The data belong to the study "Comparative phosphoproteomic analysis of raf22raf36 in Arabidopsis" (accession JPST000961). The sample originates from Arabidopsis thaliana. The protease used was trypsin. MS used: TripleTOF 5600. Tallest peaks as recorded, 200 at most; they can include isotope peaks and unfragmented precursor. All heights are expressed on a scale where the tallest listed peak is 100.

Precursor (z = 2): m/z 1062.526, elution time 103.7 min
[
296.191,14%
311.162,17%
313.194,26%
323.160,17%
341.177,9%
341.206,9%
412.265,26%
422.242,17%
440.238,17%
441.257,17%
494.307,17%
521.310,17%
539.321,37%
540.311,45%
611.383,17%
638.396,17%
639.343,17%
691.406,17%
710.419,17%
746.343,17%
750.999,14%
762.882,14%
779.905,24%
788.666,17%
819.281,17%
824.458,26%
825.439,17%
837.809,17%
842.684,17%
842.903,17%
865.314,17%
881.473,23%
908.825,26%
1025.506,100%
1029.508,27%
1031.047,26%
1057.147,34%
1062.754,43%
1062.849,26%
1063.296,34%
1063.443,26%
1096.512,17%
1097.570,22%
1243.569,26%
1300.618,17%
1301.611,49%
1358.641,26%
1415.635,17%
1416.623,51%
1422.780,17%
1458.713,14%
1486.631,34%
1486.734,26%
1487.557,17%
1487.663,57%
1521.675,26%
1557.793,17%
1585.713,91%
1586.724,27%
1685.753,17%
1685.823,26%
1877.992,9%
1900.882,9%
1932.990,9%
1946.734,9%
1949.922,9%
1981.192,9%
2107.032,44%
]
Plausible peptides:
1. VSGPVVVADGM(+15.99)AGAAM(+15.99)YELVR (fairly high)
Modifications: oxidation on M11 and oxidation on M16 | Calculated monoisotopic mass: 2123.0391 Da | Share of listed intensity explained: 28% | Cleavages seen: 9 of 20 | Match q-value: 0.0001 | Organism: Arabidopsis thaliana | Stretches of unproven order: V1-P4, M11-A12, G13-V20
Peak labels: y9+ 1025.51; y15+ 1585.71; b6+ 539.32; y15+ 13C 1586.72; b9+ 824.46; y11+ 1243.57; b10+ 881.47; b5-H2O+ 422.24; b6-H2O+ 521.31; b7+ 638.40; b8-H2O+ 691.41; y16++ 842.90; y12+ 1300.62; y13+ 1415.64; b4+ 341.18; b20+ 1949.92